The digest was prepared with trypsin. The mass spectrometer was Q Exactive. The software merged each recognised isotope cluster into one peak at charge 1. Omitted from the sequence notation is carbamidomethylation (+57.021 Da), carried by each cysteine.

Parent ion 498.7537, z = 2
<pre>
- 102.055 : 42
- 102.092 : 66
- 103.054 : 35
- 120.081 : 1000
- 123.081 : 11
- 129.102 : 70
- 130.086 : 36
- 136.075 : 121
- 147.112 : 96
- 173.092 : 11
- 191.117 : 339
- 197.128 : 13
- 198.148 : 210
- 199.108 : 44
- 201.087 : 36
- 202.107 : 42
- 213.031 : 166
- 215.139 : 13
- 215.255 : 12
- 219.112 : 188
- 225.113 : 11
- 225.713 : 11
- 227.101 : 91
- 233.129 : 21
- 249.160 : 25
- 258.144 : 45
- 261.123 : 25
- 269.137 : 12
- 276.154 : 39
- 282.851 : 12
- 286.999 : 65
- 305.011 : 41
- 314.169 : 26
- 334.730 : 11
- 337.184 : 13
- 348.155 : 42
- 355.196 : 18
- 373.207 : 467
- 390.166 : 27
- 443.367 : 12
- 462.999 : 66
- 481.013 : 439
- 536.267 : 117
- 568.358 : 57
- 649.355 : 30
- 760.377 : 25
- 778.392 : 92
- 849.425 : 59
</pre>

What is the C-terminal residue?
It is lysine (K).

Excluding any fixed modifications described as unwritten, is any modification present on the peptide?
None.

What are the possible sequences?
* FAEIYPEK, confident, 99%

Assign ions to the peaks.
{"imm(E)": 102.055, "imm(F)": 120.081, "y1-H2O": 129.102, "y1-NH3": 130.086, "imm(Y)": 136.075, "y1": 147.112, "internal-AE-CO": 173.092, "a2": 191.117, "internal-PE-CO": 199.108, "internal-AE": 201.087, "b2": 219.112, "internal-PE": 227.101, "internal-YP-CO": 233.129, "y2-H2O": 258.144, "internal-YP": 261.123, "y2": 276.154, "internal-AEI": 314.169, "b3": 348.155, "y3-H2O": 355.196, "y3": 373.207, "internal-YPE": 390.166, "y4": 536.267, "y5": 649.355, "y6-H2O": 760.377, "y6": 778.392, "y7": 849.425}